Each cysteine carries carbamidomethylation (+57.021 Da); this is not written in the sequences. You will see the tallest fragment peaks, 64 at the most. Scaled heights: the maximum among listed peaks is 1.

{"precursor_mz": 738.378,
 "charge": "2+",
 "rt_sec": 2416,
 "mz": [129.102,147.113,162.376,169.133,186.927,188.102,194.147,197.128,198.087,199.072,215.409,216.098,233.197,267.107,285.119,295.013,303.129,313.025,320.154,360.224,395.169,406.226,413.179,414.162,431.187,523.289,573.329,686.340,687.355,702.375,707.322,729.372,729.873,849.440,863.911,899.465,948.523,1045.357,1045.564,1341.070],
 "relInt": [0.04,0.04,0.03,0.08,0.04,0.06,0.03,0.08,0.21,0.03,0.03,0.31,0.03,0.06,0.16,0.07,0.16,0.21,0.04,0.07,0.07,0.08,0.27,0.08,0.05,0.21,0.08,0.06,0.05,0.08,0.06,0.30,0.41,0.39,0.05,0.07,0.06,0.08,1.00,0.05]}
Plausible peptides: {"QSSQPVFENVNVK": "high"}
Modified residues: none
Monoisotopic mass: 1474.7416 Da
Explained intensity: 79%
From protein: BRCA1-A complex subunit RAP80 (UIMC1, Q96RL1)
Protein positions: 203-215
Organism: Homo sapiens
Precursor neutral mass: 1474.741 Da
Fragment annotation: 129.102 -> y1-H2O; 147.113 -> y1; 169.133 -> PV-CO internal; 188.102 -> a2; 197.128 -> PV internal; 198.087 -> b2-H2O; 199.072 -> b2-NH3; 216.098 -> b2; 285.119 -> b3-H2O; 303.129 -> b3; 360.224 -> y3; 413.179 -> b4-H2O; 414.162 -> b4-NH3; 431.187 -> b4; 523.289 -> y9^2; 573.329 -> y5; 702.375 -> y6; 729.372 -> precursor-H2O^2; 729.873 -> precursor-H2O^2+i; 849.440 -> y7; 948.523 -> y8; 1045.564 -> y9

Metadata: Taxonomy: Homo sapiens. Fragmented by HCD.